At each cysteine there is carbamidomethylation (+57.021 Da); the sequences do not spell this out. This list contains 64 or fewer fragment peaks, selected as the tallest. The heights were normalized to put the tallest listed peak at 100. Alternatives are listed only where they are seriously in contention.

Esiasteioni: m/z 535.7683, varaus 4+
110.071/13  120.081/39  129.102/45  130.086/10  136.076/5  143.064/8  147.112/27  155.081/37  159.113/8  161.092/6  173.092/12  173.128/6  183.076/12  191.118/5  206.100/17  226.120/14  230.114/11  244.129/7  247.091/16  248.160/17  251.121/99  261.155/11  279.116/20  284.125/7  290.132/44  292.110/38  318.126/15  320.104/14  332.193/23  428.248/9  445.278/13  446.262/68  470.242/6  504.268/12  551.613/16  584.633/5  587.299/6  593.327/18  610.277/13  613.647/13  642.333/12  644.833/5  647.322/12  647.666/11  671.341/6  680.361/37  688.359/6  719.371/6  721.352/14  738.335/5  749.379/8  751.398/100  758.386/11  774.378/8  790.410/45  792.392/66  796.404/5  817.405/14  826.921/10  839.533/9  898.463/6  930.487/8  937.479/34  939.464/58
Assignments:
147.112	y1 +K
261.155	y2 +N
332.193	y3 +A
445.278	y4 +I
688.359	y6 +NE
817.405	y7 +E
930.487	y8 +L
758.386	y13^2+
826.921	y14^2+ +H
551.613	y14^3+
584.633	y15^3+ +V
613.647	y16^3+ +S
647.322	y17^3+ +T
129.102	y1-H2O
130.086	y1-NH3
244.129	y2-NH3
428.248	y4-NH3
671.341	y6-NH3
749.379	y13-H2O^2+
183.076	b2-H2O
284.125	b3-H2O
173.092	a2
110.071	Imm-H
Sequences that fit:
1. EATSVHDLNDKLENEIANK [99%]
Modifications: none
Monoisotopic mass: 2139.0444 Da
Mass error: -0.1 ppm
Bonds covered: 12 of 18
Precursor neutral mass: 2139.044 Da
Residues the ladder does not order: E1-A2, D7-K11, N14-E15

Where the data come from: The study's record names Homo sapiens and Mus musculus. The sample: strain: C57BL/6; material: cerebellum; genotype: Sacs knockout; extract: whole tissue lysate (8 M urea); method: Orbitrap Exploris 480. Digest: trypsin. Fragmentation by HCD.